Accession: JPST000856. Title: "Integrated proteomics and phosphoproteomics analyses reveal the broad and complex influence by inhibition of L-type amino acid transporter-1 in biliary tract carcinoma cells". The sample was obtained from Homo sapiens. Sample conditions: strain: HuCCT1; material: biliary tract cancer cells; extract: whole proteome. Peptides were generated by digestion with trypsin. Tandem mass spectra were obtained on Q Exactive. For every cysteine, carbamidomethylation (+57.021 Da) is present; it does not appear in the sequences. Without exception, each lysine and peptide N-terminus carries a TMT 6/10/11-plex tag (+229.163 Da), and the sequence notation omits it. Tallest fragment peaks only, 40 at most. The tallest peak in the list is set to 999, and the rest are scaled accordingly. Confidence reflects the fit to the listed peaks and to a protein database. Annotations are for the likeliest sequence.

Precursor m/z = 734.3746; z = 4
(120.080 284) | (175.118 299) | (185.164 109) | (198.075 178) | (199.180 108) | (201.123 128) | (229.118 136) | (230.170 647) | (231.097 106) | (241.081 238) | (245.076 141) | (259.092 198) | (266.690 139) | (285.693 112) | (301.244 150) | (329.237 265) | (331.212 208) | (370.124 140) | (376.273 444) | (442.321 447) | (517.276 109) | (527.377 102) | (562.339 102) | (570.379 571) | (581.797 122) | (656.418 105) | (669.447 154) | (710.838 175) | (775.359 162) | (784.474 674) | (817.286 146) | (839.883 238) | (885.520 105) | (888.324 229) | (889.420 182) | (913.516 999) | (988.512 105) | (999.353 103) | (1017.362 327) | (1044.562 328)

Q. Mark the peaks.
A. int(VE-CO) 201.123 | int(VE) 229.118 | intact tag 230.170 | int(EE-CO) 231.097 | int(EE-H2O) 241.081 | int(DE) 245.076 | int(EE) 259.092 | y2(2+) 266.690 | a1 301.244 | b1 329.237 | y3(2+) 331.212 | y1 376.273 | b2 442.321 | y6(2+) 517.276 | b3 570.379 | y7(2+) 581.797 | b4 669.447 | y9(2+) 710.838 | y10(2+) 775.359 | b5 784.474 | y11(2+) 839.883 | a6 885.520 | y12(2+) 889.420 | b6 913.516 | b7 1044.562

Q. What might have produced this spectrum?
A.
* VIQVDEMIVEEEEEEENERK [0.99]

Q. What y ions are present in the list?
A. y1, y2, y3, y6, y7, y9, y10, y11 and y12.

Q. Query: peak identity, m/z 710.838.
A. It is y9(2+) at m/z 710.838: the last 9 residues (EEEEENERK), charge 2+.